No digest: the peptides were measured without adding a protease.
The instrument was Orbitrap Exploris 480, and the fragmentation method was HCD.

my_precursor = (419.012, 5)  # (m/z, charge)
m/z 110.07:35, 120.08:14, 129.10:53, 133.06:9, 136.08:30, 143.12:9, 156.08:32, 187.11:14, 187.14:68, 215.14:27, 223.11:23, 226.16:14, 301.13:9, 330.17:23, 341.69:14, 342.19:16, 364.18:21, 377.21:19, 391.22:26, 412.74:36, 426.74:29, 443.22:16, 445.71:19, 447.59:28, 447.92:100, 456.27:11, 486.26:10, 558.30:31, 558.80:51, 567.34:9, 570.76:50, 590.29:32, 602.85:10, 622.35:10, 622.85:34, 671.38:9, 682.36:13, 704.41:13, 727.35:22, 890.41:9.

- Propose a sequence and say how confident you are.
  1) ARNPKDVAVSYYHFHRM: 0.99

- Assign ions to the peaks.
  y_8²⁺ = 570.76 | immonium H = 110.07 | y_4 = 590.29 | immonium Y = 136.08 | b_8²⁺ = 426.74 | b_7²⁺ = 391.22 | y_5 = 727.35 | y_5²⁺ = 364.18 | y_6²⁺ = 445.71 | y_3 = 443.22 | b_3 = 342.19 | b_6²⁺ = 341.69 | immonium F = 120.08 | b_6 = 682.36 | b_5 = 567.34 | y_6 = 890.41

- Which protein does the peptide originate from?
  Sulfotransferase 1A3 (SULT1A3, P0DMM9, Homo sapiens), residues 129 to 145.

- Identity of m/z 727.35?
  The peak at m/z 727.35 is y_5: the last 5 residues (HFHRM), charge 1+.

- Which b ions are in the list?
  b3, b5, b6, b7 and b8.